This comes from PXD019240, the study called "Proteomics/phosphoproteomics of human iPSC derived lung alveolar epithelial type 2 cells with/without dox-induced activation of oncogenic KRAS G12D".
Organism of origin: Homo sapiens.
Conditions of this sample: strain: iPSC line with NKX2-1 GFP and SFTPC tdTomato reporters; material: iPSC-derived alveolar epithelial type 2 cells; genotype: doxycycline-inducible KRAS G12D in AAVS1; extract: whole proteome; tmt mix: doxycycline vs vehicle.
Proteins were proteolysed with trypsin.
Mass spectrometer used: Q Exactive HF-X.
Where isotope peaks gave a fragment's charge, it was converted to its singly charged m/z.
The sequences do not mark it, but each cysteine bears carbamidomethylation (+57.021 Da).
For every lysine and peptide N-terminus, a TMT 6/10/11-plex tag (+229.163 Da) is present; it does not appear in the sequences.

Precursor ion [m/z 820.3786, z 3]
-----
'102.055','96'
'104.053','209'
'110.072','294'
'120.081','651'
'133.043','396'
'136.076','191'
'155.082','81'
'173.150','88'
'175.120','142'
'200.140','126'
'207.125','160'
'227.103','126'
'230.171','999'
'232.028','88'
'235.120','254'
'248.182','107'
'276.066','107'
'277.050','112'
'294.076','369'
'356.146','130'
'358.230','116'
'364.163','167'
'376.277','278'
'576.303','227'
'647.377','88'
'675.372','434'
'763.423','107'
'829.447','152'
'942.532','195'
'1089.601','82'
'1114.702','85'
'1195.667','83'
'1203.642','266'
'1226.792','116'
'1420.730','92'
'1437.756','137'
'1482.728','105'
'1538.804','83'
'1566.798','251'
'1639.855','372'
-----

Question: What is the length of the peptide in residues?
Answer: Length: 19 residues.

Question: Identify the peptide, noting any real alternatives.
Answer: QMSVPGIFNPHEIPEEMCD (confidence 99%)

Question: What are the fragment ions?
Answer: 230.171 whole tag, 120.081 immonium F, 675.372 b4, 133.043 immonium C(cam), 294.076 y2, 110.072 immonium H, 1203.642 b9, 235.120 int PH, 1566.798 b12, 576.303 b3, 104.053 immonium M, 942.532 b7, 364.163 int PHE, 207.125 int PH-CO, 829.447 b6, 1437.756 b11, 356.146 int PEE, 227.103 int PE, 358.230 b1, 276.066 y2-H2O, 102.055 immonium E, 1420.730 b11-NH3, 647.377 a4, 1538.804 a12, 1089.601 b8, 155.082 int PG

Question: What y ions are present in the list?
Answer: y2.

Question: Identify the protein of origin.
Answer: Exportin-1 (XPO1, O14980), residues 1053 to 1071.

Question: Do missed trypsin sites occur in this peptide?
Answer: None present.